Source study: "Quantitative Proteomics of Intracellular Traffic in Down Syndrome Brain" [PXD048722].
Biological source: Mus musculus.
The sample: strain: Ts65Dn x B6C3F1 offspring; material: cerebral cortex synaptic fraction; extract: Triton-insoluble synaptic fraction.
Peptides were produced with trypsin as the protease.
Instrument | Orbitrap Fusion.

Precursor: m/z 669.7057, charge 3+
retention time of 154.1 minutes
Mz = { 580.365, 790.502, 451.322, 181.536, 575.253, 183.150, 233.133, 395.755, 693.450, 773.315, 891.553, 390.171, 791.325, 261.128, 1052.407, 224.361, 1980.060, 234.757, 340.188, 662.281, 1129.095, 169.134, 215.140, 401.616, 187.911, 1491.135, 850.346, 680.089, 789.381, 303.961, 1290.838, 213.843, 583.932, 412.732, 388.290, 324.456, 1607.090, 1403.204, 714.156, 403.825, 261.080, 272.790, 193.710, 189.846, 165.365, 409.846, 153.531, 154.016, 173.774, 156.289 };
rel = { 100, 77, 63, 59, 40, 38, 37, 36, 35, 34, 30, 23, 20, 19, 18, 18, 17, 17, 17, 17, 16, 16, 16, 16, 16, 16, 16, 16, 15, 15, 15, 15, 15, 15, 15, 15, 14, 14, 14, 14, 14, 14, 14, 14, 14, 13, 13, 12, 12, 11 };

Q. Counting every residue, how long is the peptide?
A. 15 residues.

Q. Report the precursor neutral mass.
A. The m/z less the proton mass (1.00728), all multiplied by 3, is 2006.095 Da.

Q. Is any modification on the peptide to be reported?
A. Yes, it has oxidation on M1 and a TMTpro tag on K15.

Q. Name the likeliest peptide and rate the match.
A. M(ox)IENASEVLITPLEK(tmtpro)
Probability: 99%

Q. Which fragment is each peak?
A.
215.140  IT internal
233.133  a2
261.128  b2
340.188  PLE internal
390.171  b3
395.755  y4++
451.322  y1
575.253  b5
580.365  y2
662.281  b6
693.450  y3
773.315  b7-H2O
790.502  y4
791.325  b7
891.553  y5

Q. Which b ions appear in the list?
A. b2, b3, b5, b6 and b7.

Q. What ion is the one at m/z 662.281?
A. Ion b6 is the peak at m/z 662.281: the first 6 residues (MIENAS), charge 1+.

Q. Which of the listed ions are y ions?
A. y1, y2, y3, y4 and y5.

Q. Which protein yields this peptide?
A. Rho GTPase-activating protein 26 (Arhgap26, Q6ZQ82), residues 104 to 118.